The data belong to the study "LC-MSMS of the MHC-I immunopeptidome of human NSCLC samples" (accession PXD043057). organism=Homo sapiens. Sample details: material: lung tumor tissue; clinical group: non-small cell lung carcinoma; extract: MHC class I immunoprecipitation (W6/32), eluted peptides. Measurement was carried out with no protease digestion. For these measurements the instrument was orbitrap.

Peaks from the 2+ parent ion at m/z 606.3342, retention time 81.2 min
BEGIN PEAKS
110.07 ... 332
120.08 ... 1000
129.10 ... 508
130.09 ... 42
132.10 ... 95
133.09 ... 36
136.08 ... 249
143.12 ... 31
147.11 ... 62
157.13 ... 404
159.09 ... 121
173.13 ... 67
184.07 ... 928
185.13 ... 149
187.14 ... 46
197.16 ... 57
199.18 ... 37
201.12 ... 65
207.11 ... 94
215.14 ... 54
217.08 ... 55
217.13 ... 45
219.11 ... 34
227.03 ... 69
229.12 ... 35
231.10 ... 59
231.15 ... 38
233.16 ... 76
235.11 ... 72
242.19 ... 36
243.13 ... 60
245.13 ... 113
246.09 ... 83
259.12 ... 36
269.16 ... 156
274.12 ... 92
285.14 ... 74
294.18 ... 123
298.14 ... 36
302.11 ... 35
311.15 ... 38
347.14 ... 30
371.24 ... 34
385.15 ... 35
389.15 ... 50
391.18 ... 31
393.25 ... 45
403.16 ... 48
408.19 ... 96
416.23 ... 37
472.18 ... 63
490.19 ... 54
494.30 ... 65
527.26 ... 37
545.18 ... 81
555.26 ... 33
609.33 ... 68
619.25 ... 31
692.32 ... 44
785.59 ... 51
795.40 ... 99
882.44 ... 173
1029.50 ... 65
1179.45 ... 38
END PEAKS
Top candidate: KLFPFYFHI
Estimated confidence: 90%
Other candidates: none
Modifications: none
Share of listed intensity explained: 30%
Cleavages seen: 4 of 8
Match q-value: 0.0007
Protein: Transmembrane protein 205 (TMEM205, Q6UW68)
Residues: 52-60
Protein's organism: Homo sapiens
Neutral mass: 1210.654 Da
Assigned peaks: 110.07 (Imm-H), 120.08 (Imm-F), 132.10 (y1), 136.08 (Imm-Y), 242.19 (b2), 269.16 (y2), 371.24 (b3-H2O), 408.19 (internal PFY), 416.23 (y3), 555.26 (internal FPFY), 692.32 (internal PFYFH)
Looks chimeric with: ALFSWDTVFK (2+, m/z 607.32): 147.11 (y1), 185.13 (b2), 294.18 (y2), 393.25 (y3), 494.30 (y4), 609.33 (y5), 795.40 (y6), 882.44 (y7), 1029.50 (y8)